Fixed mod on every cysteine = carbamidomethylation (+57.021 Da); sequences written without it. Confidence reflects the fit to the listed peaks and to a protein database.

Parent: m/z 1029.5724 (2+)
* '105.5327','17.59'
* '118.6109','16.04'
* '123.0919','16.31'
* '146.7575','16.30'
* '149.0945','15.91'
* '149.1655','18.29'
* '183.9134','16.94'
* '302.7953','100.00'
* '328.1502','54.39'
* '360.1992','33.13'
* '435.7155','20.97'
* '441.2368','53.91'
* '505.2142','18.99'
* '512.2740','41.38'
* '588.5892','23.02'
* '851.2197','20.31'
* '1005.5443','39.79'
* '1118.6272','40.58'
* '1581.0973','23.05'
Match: [+27.9949]-LADLASDLLLQYLLQGGAR
How sure: tentative, 40%
Peak labels:
ion	m/z
b(3)+	328.1502
y(4)+	360.1992
b(4)+	441.2368
b(5)+	512.2740
y(9)+	1005.5443
y(10)+	1118.6272

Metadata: Organisms in this study: Mus musculus and Rattus norvegicus. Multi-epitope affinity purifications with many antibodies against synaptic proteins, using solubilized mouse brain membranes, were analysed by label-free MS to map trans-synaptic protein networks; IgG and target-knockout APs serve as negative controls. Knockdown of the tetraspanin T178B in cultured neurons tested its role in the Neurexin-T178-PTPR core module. Enzymatic digestion was performed using trypsin. How were the ions fragmented? By HCD.